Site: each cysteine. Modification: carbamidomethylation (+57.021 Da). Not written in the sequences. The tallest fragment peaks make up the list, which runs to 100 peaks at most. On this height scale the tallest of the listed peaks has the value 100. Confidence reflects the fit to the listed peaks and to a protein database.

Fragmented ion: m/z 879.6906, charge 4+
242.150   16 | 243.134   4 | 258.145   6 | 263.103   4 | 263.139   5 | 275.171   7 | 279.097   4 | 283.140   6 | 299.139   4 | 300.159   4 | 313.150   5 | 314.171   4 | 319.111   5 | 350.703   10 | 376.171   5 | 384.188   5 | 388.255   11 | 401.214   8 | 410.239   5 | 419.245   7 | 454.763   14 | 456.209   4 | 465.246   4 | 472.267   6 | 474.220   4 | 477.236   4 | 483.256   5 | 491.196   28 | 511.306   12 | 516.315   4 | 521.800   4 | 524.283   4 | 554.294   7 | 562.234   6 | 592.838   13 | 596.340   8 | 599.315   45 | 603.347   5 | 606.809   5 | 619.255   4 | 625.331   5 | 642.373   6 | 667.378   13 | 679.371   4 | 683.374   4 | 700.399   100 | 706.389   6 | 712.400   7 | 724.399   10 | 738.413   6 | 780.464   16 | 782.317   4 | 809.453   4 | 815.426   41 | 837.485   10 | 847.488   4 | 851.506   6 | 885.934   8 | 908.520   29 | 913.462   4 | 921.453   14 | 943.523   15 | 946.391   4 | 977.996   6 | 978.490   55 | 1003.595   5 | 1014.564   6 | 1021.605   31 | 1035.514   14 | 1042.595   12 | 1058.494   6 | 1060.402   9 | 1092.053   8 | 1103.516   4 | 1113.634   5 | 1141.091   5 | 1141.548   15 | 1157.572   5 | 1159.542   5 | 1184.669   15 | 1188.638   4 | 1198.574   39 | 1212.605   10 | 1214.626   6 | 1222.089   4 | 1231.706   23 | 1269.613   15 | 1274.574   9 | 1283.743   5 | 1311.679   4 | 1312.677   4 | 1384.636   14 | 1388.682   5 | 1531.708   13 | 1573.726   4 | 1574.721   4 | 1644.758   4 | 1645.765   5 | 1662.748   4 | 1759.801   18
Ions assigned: 275.171 -> y2 +QK | 388.255 -> y3 +L | 516.315 -> y4 +Q | 603.347 -> y5 +S | 700.399 -> y6 +P | 350.703 -> y6(2+) | 815.426 -> y7 +D | 978.490 -> y8 +Y | 1141.548 -> y9 +Y | 1198.574 -> y10 +G | 1269.613 -> y11 +A | 1384.636 -> y12 +D | 1531.708 -> y13 +F | 1662.748 -> y14 +M | 1759.801 -> y15 +P | 242.150 -> b3 +VAA | 524.283 -> b7 | 625.331 -> b8 +T | 724.399 -> b9 +V | 837.485 -> b10 +L | 908.520 -> b11 +A | 1021.605 -> b12 +L | 1184.669 -> b13 +Y | 1283.743 -> b14 +V | 258.145 -> y2-17 | 683.374 -> y6-17 | 706.389 -> b9-18 | 1003.595 -> b12-18 | 263.103 -> internal FD | 263.139 -> internal YV | 279.097 -> internal YD | 283.140 -> internal APGG | 313.150 -> internal PSQ | 314.171 -> internal VVD | 376.171 -> internal PMF | 384.188 -> internal PGGAT | 477.236 -> internal YVVD | 483.256 -> internal PGGATV | 491.196 -> internal PMFD | 554.294 -> internal PSQLQ | 562.234 -> internal PMFDA | 619.255 -> internal PMFDAG
Best match: VAAPGGATVLALYVVDTGTPMFDAGYYDPSQLQK (prob. 0.99)
Mods: none
Molecular formula: C160H243N37O50S
Calculated monoisotopic mass: 3514.7330 Da
Mass error: +0.1 ppm
Intensity explained: 57%
Bond coverage: 23 of 33
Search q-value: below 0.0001
Source protein: Universal stress protein (H16_A3519, Q0K5Z3)
Organism: Cupriavidus necator
Neutral mass: 3514.733 Da
Residues the ladder does not order: V1-A3, P4-A7, V15-T19, Q33-K34

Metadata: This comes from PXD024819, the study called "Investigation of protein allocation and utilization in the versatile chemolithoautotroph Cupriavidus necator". The sample comes from Cupriavidus necator H16. The sample: strain: H16 (DSM 428); genome: GCA_000009285.2; material: whole cells; setting: chemostat steady state; medium: minimal medium, ammonium limitation (fructose carbon source); dilution rate: 0.25 per hour. Digest: trypsin. The measurements used Q Exactive HF as the mass spectrometer and HCD for fragmentation.